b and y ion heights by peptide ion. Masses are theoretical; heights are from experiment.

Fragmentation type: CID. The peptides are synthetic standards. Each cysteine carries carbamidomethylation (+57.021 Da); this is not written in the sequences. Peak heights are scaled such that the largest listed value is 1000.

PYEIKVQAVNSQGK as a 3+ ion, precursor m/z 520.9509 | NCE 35
204.134|32 y2;
261.123|258 b2;
365.710|32 b6^2+;
390.166|177 b3;
416.220|32 y8^2+;
419.225|65 y4;
429.740|32 b7^2+;
465.754|81 y9^2+;
503.250|177 b4;
529.801|129 y10^2+;
533.268|210 y5;
571.814|32 b10^2+;
586.343|468 y11^2+;
615.330|65 b11^2+;
631.345|48 b5;
632.336|210 y6;
650.865|1000 y12^2+;
679.359|16 b12^2+;
703.373|290 y7;
707.870|32 b13^2+;
730.413|32 b6;
732.396|758 y13^2+;
831.432|177 y8;
858.472|48 b7;
929.509|32 b8;
930.500|161 y9;
1028.578|16 b9;
1058.595|16 y10

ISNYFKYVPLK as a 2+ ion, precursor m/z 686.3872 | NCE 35
201.123|10 b2;
260.197|60 y2;
315.166|70 b3;
357.250|800 y3;
447.776|20 y7^2+;
456.318|160 y4;
478.230|90 b4;
529.308|50 y8^2+;
556.792|30 b9^2+;
586.329|670 y9^2+;
619.381|330 y5;
625.298|110 b5;
629.845|1000 y10^2+;
747.476|310 y6;
753.393|50 b6;
894.545|640 y7;
916.456|160 b7;
1015.525|830 b8;
1057.608|220 y8;
1112.578|60 b9;
1171.651|130 y9;
1225.662|240 b10;
1258.683|50 y10

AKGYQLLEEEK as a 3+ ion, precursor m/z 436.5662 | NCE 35
129.084|60 b3^2+;
147.113|20 y1;
200.139|80 b2;
267.624|30 y4^2+;
274.645|180 b5^2+;
276.155|40 y2;
324.166|270 y5^2+;
331.187|300 b6^2+;
380.708|130 y6^2+;
387.729|450 b7^2+;
405.198|120 y3;
420.224|40 b4;
444.737|10 y7^2+;
452.250|50 b8^2+;
516.772|110 b9^2+;
534.241|1000 y4;
548.283|190 b5;
554.780|40 y9^2+;
581.293|40 b10^2+;
618.827|60 y10^2+;
647.325|620 y5;
661.367|270 b6;
760.409|170 y6;
774.451|20 b7

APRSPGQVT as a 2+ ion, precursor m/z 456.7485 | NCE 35
219.134|70 y2;
347.685|120 b7^2+;
397.219|1000 b8^2+;
412.230|30 b4;
421.230|20 y8^2+;
501.267|20 y5;
694.363|240 b7;
793.432|30 b8

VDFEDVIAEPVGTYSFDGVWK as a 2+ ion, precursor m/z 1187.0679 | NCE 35
489.282|20 y4;
491.214|10 b4;
604.309|30 y5;
606.241|50 b5;
705.309|60 b6;
818.393|90 b7;
838.409|40 y7;
889.430|90 b8;
1001.473|60 y8;
1018.473|320 b9;
1080.020|10 y19^2+;
1102.520|20 y9;
1159.542|140 y10;
1214.594|30 b11;
1258.610|10 y11;
1355.663|1000 y12;
1372.663|20 b13;
1484.706|240 y13;
1535.726|20 b14;
1555.743|290 y14;
1668.827|110 y15

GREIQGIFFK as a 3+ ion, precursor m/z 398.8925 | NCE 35
221.128|20 y3^2+;
228.632|30 b4^2+;
277.670|60 y4^2+;
292.661|1000 b5^2+;
294.181|40 y2;
306.181|80 y5^2+;
321.172|50 b6^2+;
343.172|40 b3;
370.211|110 y6^2+;
377.714|330 b7^2+;
441.250|420 y3;
451.248|20 b8^2+;
456.257|160 b4;
524.782|20 b9^2+;
554.334|60 y4;
584.315|60 b5;
611.355|800 y5;
641.337|40 b6;
739.414|30 y6

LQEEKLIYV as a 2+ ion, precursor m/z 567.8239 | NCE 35
242.150|160 b2;
281.150|570 y2;
371.193|60 b3;
394.234|30 y3;
427.753|40 b7^2+;
500.235|170 b4;
507.318|20 y4;
509.284|570 b8^2+;
511.282|60 y8^2+;
628.330|30 b5;
635.413|30 y5;
741.414|80 b6;
764.455|70 y6;
854.498|1000 b7;
893.498|450 y7;
1017.562|160 b8

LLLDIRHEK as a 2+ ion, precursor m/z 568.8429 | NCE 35
227.175|320 b2;
276.155|60 y2;
285.161|10 y4^2+;
340.259|50 b3;
341.703|260 y5^2+;
399.217|60 y6^2+;
413.214|120 y3;
431.269|50 b7^2+;
455.286|1000 b4;
495.790|380 b8^2+;
512.301|400 y8^2+;
682.399|730 y5;
724.472|180 b6;
797.426|450 y6;
861.531|250 b7;
910.510|630 y7;
990.573|270 b8;
1023.595|20 y8

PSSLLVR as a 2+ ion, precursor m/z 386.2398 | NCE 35
175.119|350 y1;
185.092|290 b2;
250.681|10 y4^2+;
272.124|90 b3;
274.187|180 y2;
294.197|20 y5^2+;
337.713|40 y6^2+;
498.292|70 b5;
500.355|220 y4;
587.388|1000 y5;
597.361|70 b6;
674.420|660 y6

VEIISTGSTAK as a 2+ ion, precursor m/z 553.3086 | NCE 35
229.118|520 b2;
319.198|40 y3;
326.169|20 y7^2+;
342.202|460 b3;
406.230|60 y4;
439.253|160 y9^2+;
455.286|370 b4;
463.251|140 y5;
503.774|20 y10^2+;
542.318|70 b5;
564.299|130 y6;
643.366|100 b6;
651.331|680 y7;
700.388|40 b7;
764.415|630 y8;
787.420|50 b8;
877.499|1000 y9;
888.467|20 b9;
1006.542|40 y10